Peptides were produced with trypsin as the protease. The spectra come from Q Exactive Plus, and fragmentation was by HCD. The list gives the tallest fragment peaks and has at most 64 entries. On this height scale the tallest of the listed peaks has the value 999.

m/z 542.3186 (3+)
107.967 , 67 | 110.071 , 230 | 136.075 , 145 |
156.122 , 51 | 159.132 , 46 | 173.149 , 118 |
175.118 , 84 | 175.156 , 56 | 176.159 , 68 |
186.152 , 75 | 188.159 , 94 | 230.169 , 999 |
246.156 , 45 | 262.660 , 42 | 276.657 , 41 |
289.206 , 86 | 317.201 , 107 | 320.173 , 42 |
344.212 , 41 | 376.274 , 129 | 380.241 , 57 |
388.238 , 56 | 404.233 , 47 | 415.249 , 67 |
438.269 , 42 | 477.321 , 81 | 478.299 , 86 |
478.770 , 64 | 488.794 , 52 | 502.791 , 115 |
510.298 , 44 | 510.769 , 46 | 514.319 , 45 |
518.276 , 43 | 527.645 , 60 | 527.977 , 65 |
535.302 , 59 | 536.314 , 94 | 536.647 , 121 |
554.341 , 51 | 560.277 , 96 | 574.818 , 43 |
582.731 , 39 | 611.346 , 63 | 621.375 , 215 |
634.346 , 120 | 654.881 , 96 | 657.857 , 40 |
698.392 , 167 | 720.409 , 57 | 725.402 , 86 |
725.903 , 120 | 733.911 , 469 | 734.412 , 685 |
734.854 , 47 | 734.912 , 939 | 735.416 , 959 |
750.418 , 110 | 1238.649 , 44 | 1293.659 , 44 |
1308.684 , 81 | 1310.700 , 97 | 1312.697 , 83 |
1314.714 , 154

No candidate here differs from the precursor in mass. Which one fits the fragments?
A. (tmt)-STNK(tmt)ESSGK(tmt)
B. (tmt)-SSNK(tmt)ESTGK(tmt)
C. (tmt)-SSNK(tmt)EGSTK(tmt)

Best fit: C
Looking at matched b and y ions, we get 3 for A, 10 for B and 12 for C.

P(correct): 0.99
Assigned peaks:
- intact tag, 230.17
- a1, 289.21
- b1, 317.20
- y1, 376.27
- b2, 404.23
- b4²⁺, 438.27
- y2, 477.32
- b5²⁺, 502.79
- b3, 518.28
- p-H2O³⁺, 536.31
- p-NH3³⁺, 536.65
- y6²⁺, 554.34
- b7²⁺, 574.82
- y4, 621.38
- y8²⁺, 654.88
- y5, 750.42